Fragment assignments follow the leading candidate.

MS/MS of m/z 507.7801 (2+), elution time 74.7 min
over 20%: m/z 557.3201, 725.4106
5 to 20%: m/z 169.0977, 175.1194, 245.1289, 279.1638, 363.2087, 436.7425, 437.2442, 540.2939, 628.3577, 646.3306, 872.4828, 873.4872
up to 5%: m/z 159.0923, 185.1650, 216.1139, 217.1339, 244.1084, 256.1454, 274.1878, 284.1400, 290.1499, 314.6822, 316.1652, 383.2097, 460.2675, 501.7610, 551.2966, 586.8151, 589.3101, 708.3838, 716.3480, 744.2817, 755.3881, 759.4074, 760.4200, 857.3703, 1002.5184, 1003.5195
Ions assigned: 175.1194 y1 +R, 274.1878 y2 +V, 460.2675 y3 +W, 557.3201 y4 +P, 279.1638 y4++, 628.3577 y5 +A, 314.6822 y5++, 725.4106 y6 +P, 363.2087 y6++, 872.4828 y7 +F, 436.7425 y7++, 290.1499 b3 +AAF, 540.2939 y4-NH3, 708.3838 y6-NH3, 169.0977 internal PA, 217.1339 internal FP-CO, 245.1289 internal FP, 256.1454 internal PW-CO, 284.1400 internal PW, 316.1652 internal AFP, 383.2097 internal PWV, 551.2966 internal PAPWV, 159.0923 immonium W, 873.4872 y7 M+1
Matches:
1. AAFPAPWVR, 0.99
Elemental formula: C50H71N13O10; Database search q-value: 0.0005; Organism: Chlamydomonas reinhardtii; Stretches of unproven order: none

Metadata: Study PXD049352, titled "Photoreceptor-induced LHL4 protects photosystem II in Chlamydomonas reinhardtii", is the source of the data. The sample material stems from Chlamydomonas reinhardtii. Enzymatic digestion was performed using trypsin. The spectra were recorded on Orbitrap Exploris 480.